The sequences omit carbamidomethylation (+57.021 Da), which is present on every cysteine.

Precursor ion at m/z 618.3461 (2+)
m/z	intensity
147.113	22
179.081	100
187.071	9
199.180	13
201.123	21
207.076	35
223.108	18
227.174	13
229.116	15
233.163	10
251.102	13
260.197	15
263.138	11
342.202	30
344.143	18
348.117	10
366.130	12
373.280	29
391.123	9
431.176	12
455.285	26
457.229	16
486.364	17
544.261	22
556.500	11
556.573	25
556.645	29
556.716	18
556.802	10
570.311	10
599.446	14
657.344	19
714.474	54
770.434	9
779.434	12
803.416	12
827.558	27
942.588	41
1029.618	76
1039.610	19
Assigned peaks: 147.113 is y1 | 179.081 is a1 | 199.180 is internal-II-CO | 201.123 is internal-DI-CO | 207.076 is b1 | 227.174 is internal-II | 229.116 is internal-DI | 260.197 is y2 | 342.202 is internal-IDI | 344.143 is internal-DID | 373.280 is y3 | 391.123 is b3-H2O | 431.176 is internal-SDID | 455.285 is internal-IDII | 457.229 is internal-DIDI | 486.364 is y4 | 599.446 is y5 | 714.474 is y6 | 827.558 is y7 | 942.588 is y8 | 1029.618 is y9
Rank 1: (+43.01)-YSDIDIILLK
Confidence: almost certain
Modifications: carbamylation on the N-terminus | Formula: C57H94N12O18 | Calculated monoisotopic mass: 1234.6809 Da | Precursor mass error: -2.6 ppm | Matched intensity: 68% | Protein: Transportin-1 (TNPO1, Q92973)

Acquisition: The sample was prepared from Homo sapiens. Sample details: strain: NB4; material: cells; medium: RPMI-1640; method: label-free nanoLC-MS/MS, Q Exactive, Top10 HCD. The peptides come from proteins digested with trypsin. Ions fragmented via HCD.